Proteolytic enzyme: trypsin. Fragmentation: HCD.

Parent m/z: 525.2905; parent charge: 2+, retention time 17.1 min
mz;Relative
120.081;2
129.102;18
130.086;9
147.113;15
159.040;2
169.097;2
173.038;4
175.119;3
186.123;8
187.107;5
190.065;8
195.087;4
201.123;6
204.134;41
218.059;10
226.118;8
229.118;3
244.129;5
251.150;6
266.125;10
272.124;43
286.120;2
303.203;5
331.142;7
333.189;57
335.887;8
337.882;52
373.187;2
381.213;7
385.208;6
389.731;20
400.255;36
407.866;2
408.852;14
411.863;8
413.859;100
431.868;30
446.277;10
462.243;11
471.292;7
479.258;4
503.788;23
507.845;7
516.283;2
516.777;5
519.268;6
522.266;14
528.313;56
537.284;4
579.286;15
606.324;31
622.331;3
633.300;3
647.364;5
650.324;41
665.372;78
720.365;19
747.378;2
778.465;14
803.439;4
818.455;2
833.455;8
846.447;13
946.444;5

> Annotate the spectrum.
y1 +K (147.113), y2 +G (204.134), y3 +V (303.203), y4 +P (400.255), y5 +A (471.292), y6 +G (528.313), y7 +H (665.372), y7(2+) (333.189), y8(2+) +I (389.731), y9(2+) +L (446.277), b1 +(carb)-D (159.040), b2 +L (272.124), b3 +I (385.208), b4 +H (522.266), b5 +G (579.286), b6 +A (650.324), b7 +P (747.378), b8 +V (846.447), y1-H2O (129.102), y1-NH3 (130.086), y2-H2O (186.123), y2-NH3 (187.107), a2 (244.129), a6 (622.331), a8 (818.455), precursor-H2O(2+) (516.283), precursor-NH3(2+) (516.777), internal AP (169.097), internal HG (195.087), internal GAP (226.118), internal IH (251.150), internal HGA (266.125)

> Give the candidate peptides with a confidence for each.
(carb)-DLIHGAPVGK
Posterior probability: 99%

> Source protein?
Structural maintenance of chromosomes protein 1A (SMC1A, Q14683), residues 63 to 72.

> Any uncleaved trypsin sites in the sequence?
Count: 0.

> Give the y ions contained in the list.
y1, y2, y3, y4, y5, y6, y7, y8 and y9.